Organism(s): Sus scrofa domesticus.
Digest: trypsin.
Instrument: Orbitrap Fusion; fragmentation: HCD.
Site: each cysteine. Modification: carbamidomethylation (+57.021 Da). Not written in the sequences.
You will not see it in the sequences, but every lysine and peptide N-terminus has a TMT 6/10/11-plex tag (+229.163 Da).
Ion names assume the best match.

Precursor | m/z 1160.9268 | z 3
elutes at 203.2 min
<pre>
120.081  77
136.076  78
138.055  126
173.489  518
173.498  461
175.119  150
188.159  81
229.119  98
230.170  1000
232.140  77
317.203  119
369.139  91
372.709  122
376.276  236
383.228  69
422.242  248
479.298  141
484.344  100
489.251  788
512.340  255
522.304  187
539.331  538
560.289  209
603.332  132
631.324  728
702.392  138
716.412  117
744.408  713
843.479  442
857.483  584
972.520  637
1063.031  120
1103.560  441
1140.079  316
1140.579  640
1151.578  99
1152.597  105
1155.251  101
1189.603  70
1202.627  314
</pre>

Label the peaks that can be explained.
120.081 [imm(F)], 136.076 [imm(Y)], 175.119 [y1], 229.119 [int(VE)], 230.170 [whole tag], 232.140 [y2], 317.203 [b1], 489.251 [b3], 512.340 [int(PGK)], 522.304 [y5-NH3], 539.331 [y5], 560.289 [b4], 603.332 [a5], 631.324 [b5], 702.392 [y6], 716.412 [a6], 744.408 [b6], 843.479 [b7], 857.483 [b13++], 972.520 [b8], 1103.560 [b9], 1140.079 [y18++], 1140.579 [y18++ 13C], 1151.578 [y10], 1155.251 [precursor-NH3+++], 1189.603 [y19++], 1202.627 [b10]

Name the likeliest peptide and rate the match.
* SGDAAIVEMVPGKPMCVESFSQYPPLGR	0.99

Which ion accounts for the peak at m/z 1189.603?
m/z 1189.603 is identified as y19++, representing the last 19 residues (VPGKPMCVESFSQYPPLGR), charge 2+.

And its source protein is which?
Eukaryotic translation elongation factor 1 alpha 2 (EEF1A2, A0A8D0T428), residues 581 to 608 (not unique: other genes encoding it, 1).